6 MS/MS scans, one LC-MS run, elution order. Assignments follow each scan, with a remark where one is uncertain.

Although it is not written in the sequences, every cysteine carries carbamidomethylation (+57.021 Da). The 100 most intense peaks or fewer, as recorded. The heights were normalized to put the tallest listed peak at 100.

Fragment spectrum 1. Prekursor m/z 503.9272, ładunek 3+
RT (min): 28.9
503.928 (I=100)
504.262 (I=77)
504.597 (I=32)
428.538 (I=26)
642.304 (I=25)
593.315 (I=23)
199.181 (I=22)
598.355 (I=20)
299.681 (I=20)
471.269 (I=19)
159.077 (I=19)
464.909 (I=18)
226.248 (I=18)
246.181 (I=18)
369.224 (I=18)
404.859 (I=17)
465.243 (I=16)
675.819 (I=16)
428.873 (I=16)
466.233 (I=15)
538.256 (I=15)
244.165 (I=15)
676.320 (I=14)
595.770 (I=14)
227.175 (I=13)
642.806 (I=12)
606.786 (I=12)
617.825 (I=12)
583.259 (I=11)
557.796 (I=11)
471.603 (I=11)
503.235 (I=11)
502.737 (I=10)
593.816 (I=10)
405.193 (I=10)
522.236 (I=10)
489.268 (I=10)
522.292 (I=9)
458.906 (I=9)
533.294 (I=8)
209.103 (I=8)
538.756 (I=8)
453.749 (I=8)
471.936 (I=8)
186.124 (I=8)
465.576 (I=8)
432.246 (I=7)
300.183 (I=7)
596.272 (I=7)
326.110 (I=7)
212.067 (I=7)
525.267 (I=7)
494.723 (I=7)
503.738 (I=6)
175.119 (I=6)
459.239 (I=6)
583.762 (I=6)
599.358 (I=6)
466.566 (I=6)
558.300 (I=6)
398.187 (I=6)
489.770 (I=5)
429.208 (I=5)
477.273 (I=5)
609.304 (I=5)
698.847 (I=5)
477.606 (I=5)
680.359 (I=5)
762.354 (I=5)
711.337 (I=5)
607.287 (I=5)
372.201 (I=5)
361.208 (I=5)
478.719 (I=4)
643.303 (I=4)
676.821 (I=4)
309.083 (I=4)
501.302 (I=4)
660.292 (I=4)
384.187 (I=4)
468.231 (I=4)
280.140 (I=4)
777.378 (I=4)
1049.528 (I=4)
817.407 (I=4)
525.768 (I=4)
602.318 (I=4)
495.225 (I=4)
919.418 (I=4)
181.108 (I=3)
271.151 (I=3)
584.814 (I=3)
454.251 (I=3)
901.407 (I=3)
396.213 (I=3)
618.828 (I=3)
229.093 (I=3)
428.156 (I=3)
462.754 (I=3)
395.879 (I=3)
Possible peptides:
* LLAHAPSQRS(+79.97)PPR (confidence 0.90)
* LLAHAPS(+79.97)QRSPPR (confidence 0.05)
The peaks do not settle the modification site.
Theoretical neutral mass: 1508.7613 Da
Error: -1.0 ppm
Observed mass: 1508.760 Da
Peak assignments under the best match: 175.119 (y1), 369.224 (y3), 538.256 (y9 2+), 606.786 (y10 2+), 404.859 (y10 3+), 642.304 (y11 2+), 428.538 (y11 3+), 698.847 (y12 2+), 466.233 (y12 3+), 227.175 (b2), 453.749 (y8-H3PO4 2+), 489.268 (y9-H3PO4 2+), 557.796 (y10-H3PO4 2+), 593.315 (y11-H3PO4 2+), 522.292 (b10-H3PO4 2+), 199.181 (a2), 471.269 (prec-H3PO4 3+), 503.928 (prec 3+), 280.140 (internal AHA), 372.201 (internal SQR), 384.187 (internal APSQ), 405.193 (y10 3+ 13C), 428.873 (y11 3+ 13C), 429.208 (y11 3+ 13C2), 454.251 (y8-H3PO4 2+ 13C), 466.566 (y12 3+ 13C), 471.603 (prec-H3PO4 3+ 13C), 471.936 (prec-H3PO4 3+ 13C2), 489.770 (y9-H3PO4 2+ 13C), 504.262 (prec 3+ 13C), 504.597 (prec 3+ 13C2), 538.756 (y9 2+ 13C), 558.300 (y10-H3PO4 2+ 13C), 593.816 (y11-H3PO4 2+ 13C), 607.287 (y10 2+ 13C), 642.806 (y11 2+ 13C), 643.303 (y11 2+ 13C2)

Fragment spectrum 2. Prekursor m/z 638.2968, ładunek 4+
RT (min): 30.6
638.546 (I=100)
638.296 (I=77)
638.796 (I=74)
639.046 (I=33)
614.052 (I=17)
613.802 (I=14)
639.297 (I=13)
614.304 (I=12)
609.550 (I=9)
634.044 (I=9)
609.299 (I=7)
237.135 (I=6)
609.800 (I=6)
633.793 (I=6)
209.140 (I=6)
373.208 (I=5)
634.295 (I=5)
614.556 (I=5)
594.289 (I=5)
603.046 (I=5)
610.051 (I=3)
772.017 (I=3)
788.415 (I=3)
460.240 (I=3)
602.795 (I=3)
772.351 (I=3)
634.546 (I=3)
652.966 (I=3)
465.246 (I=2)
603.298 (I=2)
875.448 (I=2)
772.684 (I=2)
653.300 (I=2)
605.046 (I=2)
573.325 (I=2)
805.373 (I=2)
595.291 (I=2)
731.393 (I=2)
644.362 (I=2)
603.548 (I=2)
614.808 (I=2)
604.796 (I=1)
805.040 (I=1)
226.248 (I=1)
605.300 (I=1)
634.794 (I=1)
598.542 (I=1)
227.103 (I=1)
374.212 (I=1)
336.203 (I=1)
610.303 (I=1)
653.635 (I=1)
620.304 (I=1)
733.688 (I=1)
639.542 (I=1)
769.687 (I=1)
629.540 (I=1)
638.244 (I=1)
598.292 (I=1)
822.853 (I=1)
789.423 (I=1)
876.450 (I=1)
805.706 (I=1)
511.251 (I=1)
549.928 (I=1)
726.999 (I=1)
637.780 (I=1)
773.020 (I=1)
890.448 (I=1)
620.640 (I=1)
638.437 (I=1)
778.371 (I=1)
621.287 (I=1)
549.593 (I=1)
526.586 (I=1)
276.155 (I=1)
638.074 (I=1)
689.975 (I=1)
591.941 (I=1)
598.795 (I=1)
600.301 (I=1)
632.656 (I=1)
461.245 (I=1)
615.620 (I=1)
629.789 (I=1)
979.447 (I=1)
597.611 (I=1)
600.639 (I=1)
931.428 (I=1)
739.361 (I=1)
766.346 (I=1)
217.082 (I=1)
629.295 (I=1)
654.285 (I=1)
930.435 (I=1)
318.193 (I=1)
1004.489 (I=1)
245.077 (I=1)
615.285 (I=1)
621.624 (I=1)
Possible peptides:
* HVVEEPSKDEKTS(+79.97)ESGSALSPEK (confidence 0.90)
* HVVEEPSKDEKT(+79.97)SESGSALSPEK (confidence 0.05)
The peaks do not settle the modification site.
Theoretical neutral mass: 2549.1534 Da
Error: +1.8 ppm
Observed mass: 2549.158 Da
Peak assignments under the best match: 276.155 (y2), 373.208 (y3), 460.240 (y4), 573.325 (y5), 644.362 (y6), 731.393 (y7), 788.415 (y8), 875.448 (y9), 1004.489 (y10), 822.853 (y15 2+), 652.966 (y18 3+), 772.017 (y21 3+), 805.040 (y22 3+), 237.135 (b2), 336.203 (b3), 465.246 (b4), 594.289 (b5), 778.371 (b7), 511.251 (b9 2+), 318.193 (b3-H2O), 209.140 (a2), 613.802 (prec-H3PO4 4+), 633.793 (prec-H2O 4+), 634.044 (prec-NH3 4+), 638.296 (prec 4+), 217.082 (internal ES), 227.103 (internal EP), 245.077 (internal DE), 374.212 (y3 13C), 461.245 (y4 13C), 595.291 (b5 13C), 614.052 (prec-H3PO4 4+ 13C), 614.304 (prec-H3PO4 4+ 13C2), 614.556 (prec-H3PO4 4+ 13C3), 634.295 (prec-NH3 4+ 13C), 634.546 (prec-NH3 4+ 13C2), 634.794 (prec-NH3 4+ 13C3), 638.546 (prec 4+ 13C), 638.796 (prec 4+ 13C2), 639.046 (prec 4+ 13C3), 653.300 (y18 3+ 13C), 653.635 (y18 3+ 13C2), 772.351 (y21 3+ 13C), 772.684 (y21 3+ 13C2), 773.020 (y21 3+ 13C3), 789.423 (y8 13C), 805.373 (y22 3+ 13C), 805.706 (y22 3+ 13C2), 876.450 (y9 13C)

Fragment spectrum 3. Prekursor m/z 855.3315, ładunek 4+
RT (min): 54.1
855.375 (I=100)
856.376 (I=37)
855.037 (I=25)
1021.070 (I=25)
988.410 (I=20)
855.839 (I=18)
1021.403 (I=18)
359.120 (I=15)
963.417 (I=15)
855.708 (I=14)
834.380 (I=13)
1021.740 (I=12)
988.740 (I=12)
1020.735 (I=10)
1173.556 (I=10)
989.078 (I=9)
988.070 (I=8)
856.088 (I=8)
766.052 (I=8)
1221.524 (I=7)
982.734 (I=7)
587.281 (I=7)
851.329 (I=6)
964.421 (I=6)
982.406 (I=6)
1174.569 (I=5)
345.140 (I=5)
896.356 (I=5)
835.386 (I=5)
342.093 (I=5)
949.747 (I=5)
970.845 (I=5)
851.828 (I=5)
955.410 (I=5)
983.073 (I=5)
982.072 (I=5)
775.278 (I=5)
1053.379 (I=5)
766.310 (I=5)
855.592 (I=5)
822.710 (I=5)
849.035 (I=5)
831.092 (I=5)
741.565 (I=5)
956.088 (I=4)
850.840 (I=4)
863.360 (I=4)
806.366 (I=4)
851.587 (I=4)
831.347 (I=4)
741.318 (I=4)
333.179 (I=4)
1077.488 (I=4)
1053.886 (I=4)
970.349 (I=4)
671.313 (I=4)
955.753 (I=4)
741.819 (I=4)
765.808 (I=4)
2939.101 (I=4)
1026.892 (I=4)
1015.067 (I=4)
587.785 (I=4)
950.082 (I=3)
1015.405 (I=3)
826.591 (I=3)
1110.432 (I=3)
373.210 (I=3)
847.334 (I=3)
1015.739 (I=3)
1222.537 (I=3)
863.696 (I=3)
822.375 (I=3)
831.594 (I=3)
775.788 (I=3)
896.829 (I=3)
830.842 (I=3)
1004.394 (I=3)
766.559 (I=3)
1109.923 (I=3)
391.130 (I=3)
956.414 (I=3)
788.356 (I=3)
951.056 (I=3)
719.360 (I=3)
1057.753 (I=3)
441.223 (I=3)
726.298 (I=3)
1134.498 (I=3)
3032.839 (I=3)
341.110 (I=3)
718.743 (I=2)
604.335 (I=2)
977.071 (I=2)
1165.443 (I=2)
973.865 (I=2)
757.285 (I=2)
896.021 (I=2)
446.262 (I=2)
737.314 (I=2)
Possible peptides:
* NDEPNYGS(+79.97)DS(+79.97)SSKNTSSSNNPIEYTEHER (confidence 0.15)
* NDEPNYGS(+79.97)DSS(+79.97)SKNTSSSNNPIEYTEHER (confidence 0.15)
* NDEPNYGS(+79.97)DSSS(+79.97)KNTSSSNNPIEYTEHER (confidence 0.15)
* NDEPNYGSDS(+79.97)S(+79.97)SKNTSSSNNPIEYTEHER (confidence 0.10)
The peaks do not settle the modification site.
Observed mass: 3417.297 Da
Peak assignments under the best match: 441.223 (y3), 671.313 (y5), 834.380 (y6), 963.417 (y7), 1173.556 (y9), 587.281 (y9 2+), 788.356 (y13 2+), 896.021 (y23 3+), 1020.735 (y26 3+), 765.808 (y26 4+), 359.120 (b3), 341.110 (b3-H2O), 342.093 (b3-NH3), 830.842 (prec-H3PO4 4+), 587.785 (y9 2+ 13C), 831.092 (prec-H3PO4 4+ 13C), 831.347 (prec-H3PO4 4+ 13C2), 831.594 (prec-H3PO4 4+ 13C3), 835.386 (y6 13C), 896.356 (y23 3+ 13C), 964.421 (y7 13C), 1021.070 (y26 3+ 13C), 1021.403 (y26 3+ 13C2), 1021.740 (y26 3+ 13C3), 1174.569 (y9 13C)

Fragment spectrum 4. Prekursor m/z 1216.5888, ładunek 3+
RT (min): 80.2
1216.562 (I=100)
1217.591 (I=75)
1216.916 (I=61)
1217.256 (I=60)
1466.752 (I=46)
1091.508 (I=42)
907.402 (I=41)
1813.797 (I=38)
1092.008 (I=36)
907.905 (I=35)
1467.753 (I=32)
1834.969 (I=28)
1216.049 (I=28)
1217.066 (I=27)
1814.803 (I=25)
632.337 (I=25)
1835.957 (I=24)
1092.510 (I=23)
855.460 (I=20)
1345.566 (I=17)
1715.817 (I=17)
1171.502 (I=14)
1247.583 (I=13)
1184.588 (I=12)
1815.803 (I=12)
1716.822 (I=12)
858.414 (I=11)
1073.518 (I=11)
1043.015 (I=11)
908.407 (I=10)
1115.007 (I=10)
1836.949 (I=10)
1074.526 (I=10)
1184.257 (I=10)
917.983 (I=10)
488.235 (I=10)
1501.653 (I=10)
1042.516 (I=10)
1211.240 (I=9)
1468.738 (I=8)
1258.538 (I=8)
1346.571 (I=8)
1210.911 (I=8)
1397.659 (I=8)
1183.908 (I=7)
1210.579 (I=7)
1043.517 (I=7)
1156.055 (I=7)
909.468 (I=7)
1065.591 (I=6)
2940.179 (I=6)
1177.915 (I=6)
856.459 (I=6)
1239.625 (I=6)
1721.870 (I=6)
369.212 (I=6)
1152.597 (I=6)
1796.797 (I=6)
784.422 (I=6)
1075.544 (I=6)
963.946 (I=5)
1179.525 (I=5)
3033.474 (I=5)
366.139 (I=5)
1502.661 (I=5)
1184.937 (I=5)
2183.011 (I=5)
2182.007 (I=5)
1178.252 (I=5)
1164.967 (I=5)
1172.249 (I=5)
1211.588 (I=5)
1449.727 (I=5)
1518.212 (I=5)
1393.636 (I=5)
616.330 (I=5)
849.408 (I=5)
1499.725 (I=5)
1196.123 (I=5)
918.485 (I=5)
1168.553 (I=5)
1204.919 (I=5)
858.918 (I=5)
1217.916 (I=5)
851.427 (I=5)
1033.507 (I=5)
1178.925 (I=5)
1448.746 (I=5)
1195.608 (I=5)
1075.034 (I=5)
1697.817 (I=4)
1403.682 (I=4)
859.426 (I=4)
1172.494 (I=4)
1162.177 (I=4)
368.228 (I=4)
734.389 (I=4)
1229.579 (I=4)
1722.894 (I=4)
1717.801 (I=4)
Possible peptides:
* SESALKPAAPIGNTEPGTLPSGAGVSSPSS(+79.97)STPASTTR (confidence 0.50)
* SESALKPAAPIGNTEPGTLPSGAGVSSPS(+79.97)SSTPASTTR (confidence 0.35)
The peaks do not settle the modification site.
Observed mass: 3646.745 Da
Peak assignments under the best match: 632.337 (y6), 1171.502 (y11), 1258.538 (y12), 1345.566 (y13), 1501.653 (y15), 1813.797 (y19), 907.402 (y19 2+), 963.946 (y20 2+), 2182.007 (y23), 1091.508 (y23 2+), 488.235 (b5), 616.330 (b6), 784.422 (b8), 855.460 (b9), 1065.591 (b11), 1466.752 (b15), 1721.870 (b18), 1834.969 (b19), 917.983 (b19 2+), 1195.608 (b26 2+), 1073.518 (y11-H3PO4), 1247.583 (y13-H3PO4), 1403.682 (y15-H3PO4), 1715.817 (y19-H3PO4), 1796.797 (y19-NH3), 858.414 (y19-H3PO4 2+), 1042.516 (y23-H3PO4 2+), 1448.746 (b15-H2O), 1449.727 (b15-NH3), 909.468 (b19-NH3 2+), 1499.725 (b32-H2O 2+), 1183.908 (prec-H3PO4 3+), 1210.579 (prec-H2O 3+), 368.228 (internal KPAA), 369.212 (internal PGTL), 856.459 (b9 13C), 858.918 (y19-H3PO4 2+ 13C), 859.426 (y19-H3PO4 2+ 13C2), 907.905 (y19 2+ 13C), 908.407 (y19 2+ 13C2), 918.485 (b19 2+ 13C), 1043.015 (y23-H3PO4 2+ 13C), 1043.517 (y23-H3PO4 2+ 13C2), 1074.526 (y11-H3PO4 13C), 1092.008 (y23 2+ 13C), 1092.510 (y23 2+ 13C2), 1210.911 (prec-H2O 3+ 13C), 1211.240 (prec-H2O 3+ 13C2), 1346.571 (y13 13C), 1467.753 (b15 13C), 1502.661 (y15 13C), 1716.822 (y19-H3PO4 13C), 1814.803 (y19 13C), 1815.803 (y19 13C2), 2183.011 (y23 13C)

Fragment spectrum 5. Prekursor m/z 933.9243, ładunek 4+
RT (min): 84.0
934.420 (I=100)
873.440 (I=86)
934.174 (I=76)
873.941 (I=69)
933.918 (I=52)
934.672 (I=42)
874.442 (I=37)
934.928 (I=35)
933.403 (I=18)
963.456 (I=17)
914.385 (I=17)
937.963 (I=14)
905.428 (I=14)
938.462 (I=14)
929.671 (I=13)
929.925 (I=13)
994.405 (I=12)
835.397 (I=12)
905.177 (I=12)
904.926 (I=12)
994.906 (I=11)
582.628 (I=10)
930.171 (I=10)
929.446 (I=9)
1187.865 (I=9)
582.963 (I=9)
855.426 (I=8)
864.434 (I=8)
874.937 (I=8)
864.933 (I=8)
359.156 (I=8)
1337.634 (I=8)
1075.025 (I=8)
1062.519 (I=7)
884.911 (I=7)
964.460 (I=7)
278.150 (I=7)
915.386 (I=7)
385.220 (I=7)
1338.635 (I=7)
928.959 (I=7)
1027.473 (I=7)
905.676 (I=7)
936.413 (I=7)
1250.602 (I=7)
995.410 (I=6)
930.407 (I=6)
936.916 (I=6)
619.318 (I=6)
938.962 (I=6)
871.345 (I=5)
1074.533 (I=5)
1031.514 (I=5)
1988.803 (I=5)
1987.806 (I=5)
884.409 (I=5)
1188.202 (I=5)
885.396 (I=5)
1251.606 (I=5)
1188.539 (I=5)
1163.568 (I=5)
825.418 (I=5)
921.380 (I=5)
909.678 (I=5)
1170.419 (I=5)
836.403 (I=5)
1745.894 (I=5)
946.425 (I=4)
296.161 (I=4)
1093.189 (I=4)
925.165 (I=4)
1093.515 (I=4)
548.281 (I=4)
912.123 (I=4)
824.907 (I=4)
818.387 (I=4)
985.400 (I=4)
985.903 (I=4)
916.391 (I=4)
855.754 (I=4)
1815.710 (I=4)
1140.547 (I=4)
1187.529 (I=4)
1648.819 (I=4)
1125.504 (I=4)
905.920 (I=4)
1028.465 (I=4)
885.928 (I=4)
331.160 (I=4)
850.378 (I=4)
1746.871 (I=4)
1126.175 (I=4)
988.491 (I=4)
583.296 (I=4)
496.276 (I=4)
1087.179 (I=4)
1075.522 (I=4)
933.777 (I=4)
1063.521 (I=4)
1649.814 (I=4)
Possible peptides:
* TAGETS(+79.97)EEDGLKTDASSVEPPTLSSTVQSEAYHTK (confidence 0.70)
* TAGET(+79.97)SEEDGLKTDASSVEPPTLSSTVQSEAYHTK (confidence 0.25)
The peaks do not settle the modification site.
Observed mass: 3731.668 Da
Peak assignments under the best match: 385.220 (y3), 548.281 (y4), 619.318 (y5), 835.397 (y7), 963.456 (y8), 1062.519 (y9), 1163.568 (y10), 1250.602 (y11), 1337.634 (y12), 1648.819 (y15), 824.907 (y15 2+), 873.440 (y16 2+), 582.628 (y16 3+), 937.963 (y17 2+), 1074.533 (y20 2+), 1125.504 (y31 3+), 1187.529 (y33 3+), 359.156 (b4), 1170.419 (b11), 1987.806 (b19), 994.405 (b19 2+), 946.425 (y8-NH3), 864.434 (y16-H2O 2+), 928.959 (y17-H2O 2+), 929.446 (y17-NH3 2+), 871.345 (b17-H2O 2+), 921.380 (b18-NH3 2+), 985.400 (b19-H2O 2+), 331.160 (a4), 929.671 (prec-NH3 4+), 933.918 (prec 4+), 278.150 (internal PPT-H2O), 296.161 (internal PPT), 496.276 (internal PPTLS), 582.963 (y16 3+ 13C), 583.296 (y16 3+ 13C2), 836.403 (y7 13C), 864.933 (y16-H2O 2+ 13C), 873.941 (y16 2+ 13C), 874.442 (y16 2+ 13C2), 874.937 (y16 2+ 13C3), 929.925 (prec-NH3 4+ 13C), 930.171 (prec-NH3 4+ 13C2), 934.174 (prec 4+ 13C), 934.420 (prec 4+ 13C2), 934.672 (prec 4+ 13C3), 938.462 (y17 2+ 13C), 938.962 (y17 2+ 13C2), 964.460 (y8 13C), 985.903 (b19-H2O 2+ 13C), 994.906 (b19 2+ 13C), 995.410 (b19 2+ 13C2), 1063.521 (y9 13C), 1075.025 (y20 2+ 13C), 1075.522 (y20 2+ 13C2), 1187.865 (y33 3+ 13C), 1188.202 (y33 3+ 13C2), 1188.539 (y33 3+ 13C3), 1251.606 (y11 13C), 1338.635 (y12 13C), 1649.814 (y15 13C), 1988.803 (b19 13C)

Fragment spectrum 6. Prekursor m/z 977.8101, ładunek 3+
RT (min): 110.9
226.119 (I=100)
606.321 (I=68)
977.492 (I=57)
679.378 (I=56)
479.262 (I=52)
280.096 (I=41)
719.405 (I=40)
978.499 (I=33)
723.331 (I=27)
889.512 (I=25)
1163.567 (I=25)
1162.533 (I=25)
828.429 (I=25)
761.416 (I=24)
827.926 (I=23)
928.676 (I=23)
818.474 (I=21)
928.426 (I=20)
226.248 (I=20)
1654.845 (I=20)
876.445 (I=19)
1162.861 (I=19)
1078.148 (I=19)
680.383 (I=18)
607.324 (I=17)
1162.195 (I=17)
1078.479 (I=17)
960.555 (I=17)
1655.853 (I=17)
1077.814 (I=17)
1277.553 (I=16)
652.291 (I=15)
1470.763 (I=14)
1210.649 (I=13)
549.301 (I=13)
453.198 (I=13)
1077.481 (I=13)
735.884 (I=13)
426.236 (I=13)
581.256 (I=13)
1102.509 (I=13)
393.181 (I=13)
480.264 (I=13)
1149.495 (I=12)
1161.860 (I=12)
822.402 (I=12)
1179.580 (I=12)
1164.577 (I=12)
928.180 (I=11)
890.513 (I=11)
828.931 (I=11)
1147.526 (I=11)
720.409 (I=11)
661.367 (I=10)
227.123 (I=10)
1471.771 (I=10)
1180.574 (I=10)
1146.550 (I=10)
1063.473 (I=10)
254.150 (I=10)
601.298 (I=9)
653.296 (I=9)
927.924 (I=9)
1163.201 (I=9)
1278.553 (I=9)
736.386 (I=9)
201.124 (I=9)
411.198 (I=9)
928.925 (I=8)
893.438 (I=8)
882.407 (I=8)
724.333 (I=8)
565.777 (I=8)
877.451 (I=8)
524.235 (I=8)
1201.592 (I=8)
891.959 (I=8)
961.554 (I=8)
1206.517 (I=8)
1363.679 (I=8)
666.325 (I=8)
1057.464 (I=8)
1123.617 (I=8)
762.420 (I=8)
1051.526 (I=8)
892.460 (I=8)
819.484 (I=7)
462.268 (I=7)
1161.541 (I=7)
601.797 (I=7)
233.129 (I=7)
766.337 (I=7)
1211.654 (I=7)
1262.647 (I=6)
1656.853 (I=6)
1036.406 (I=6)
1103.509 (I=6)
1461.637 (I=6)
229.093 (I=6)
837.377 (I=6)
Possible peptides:
* NNLS(+79.97)PSASQGIGAPSPYSYAAVLGSSLSR (confidence 0.85)
Theoretical neutral mass: 2930.3811 Da
Error: +9.3 ppm
Observed mass: 2930.408 Da
Peak assignments: 462.268 (y4), 549.301 (y5), 606.321 (y6), 719.405 (y7), 818.474 (y8), 889.512 (y9), 960.555 (y10), 1123.617 (y11), 1210.649 (y12), 1470.763 (y14), 735.884 (y14 2+), 1654.845 (y16), 827.926 (y16 2+), 891.959 (y18 2+), 229.093 (b2), 1036.406 (b10), 1149.495 (b11), 1277.553 (b13), 1461.637 (b15), 411.198 (b4-H3PO4), 666.325 (b7-H3PO4), 1051.526 (b11-H3PO4), 1179.580 (b13-H3PO4), 226.119 (internal GAP), 393.181 (internal SYAA), 653.296 (internal PYSYAA), 227.123 (internal GAP 13C), 607.324 (y6 13C), 720.409 (y7 13C), 736.386 (y14 2+ 13C), 819.484 (y8 13C), 828.429 (y16 2+ 13C), 828.931 (y16 2+ 13C2), 890.513 (y9 13C), 892.460 (y18 2+ 13C), 961.554 (y10 13C), 1180.574 (b13-H3PO4 13C), 1211.654 (y12 13C), 1278.553 (b13 13C), 1471.771 (y14 13C), 1655.853 (y16 13C), 1656.853 (y16 13C2)

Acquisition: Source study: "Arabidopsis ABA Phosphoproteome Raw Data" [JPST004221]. The sample under study is from Arabidopsis thaliana. Phosphopeptides enriched by HAMMOC (hydroxy acid-modified metal oxide chromatography); label-free quantification by data-dependent acquisition on a Q Exactive. The sample: strain: Col-0; genotype: wild type; material: shoot; treatment: abscisic acid (ABA); dose: 50 µM; time: 90 min; extract: phosphopeptide enrichment (HAMMOC). Digest: trypsin. Acquisition: HCD on Q Exactive.